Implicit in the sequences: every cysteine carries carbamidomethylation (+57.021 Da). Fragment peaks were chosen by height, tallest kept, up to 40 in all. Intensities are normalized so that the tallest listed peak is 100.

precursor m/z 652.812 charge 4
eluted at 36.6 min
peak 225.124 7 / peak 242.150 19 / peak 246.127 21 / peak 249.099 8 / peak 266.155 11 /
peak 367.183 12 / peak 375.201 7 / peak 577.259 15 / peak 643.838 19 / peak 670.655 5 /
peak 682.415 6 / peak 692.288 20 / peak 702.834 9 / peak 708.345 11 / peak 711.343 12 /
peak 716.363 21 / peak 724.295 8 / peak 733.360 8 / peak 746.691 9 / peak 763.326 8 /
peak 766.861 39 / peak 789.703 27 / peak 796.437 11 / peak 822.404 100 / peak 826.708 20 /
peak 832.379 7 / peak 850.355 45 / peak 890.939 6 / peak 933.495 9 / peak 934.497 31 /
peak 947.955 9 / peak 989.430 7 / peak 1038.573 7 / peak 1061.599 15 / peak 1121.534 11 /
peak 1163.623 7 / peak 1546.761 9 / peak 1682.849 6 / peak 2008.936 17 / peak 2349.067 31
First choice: IQEDIDNHPDAQLISADSDAERR
Posterior probability: 99%
Formula: C106H170N34O43 | Calculated monoisotopic mass: 2607.2161 Da | Backbone bonds with an ion: 12 of 22 | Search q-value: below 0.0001 | Protein: Actin cytoskeleton-regulatory complex protein PAN1 (SMACR_05347, A0A8S8ZSI4) | Residues: 719-741 | Taxon: Sordaria macrospora | Order not fixed by the main ion series: A11-D17, S18-D19, A20-R23
Labelled peaks: 822.404 [y15++]; 2349.067 [y21-H2O]; 789.703 [y21+++]; 716.363 [y13++]; 242.150 [b2]; 367.183 [y6++]; 266.155 [y4++]; 708.345 [y19+++]; 947.955 [y17++]; 746.691 [y20+++]; 1546.761 [y14]; 733.360 [y6]; 225.124 [b2-NH3]; 832.379 [y22+++]; 989.430 [y9-NH3]; 890.939 [y16++]; 670.655 [y18+++]

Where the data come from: The specimen is from Sordaria macrospora. Recorded for this sample: strain: R19027 (wild type); genotype: wild type; genome: PRJNA391581; material: mycelium; time: 7 days; medium: BMM liquid medium; method: trypsin digestion, pH 8. Proteins were digested with trypsin.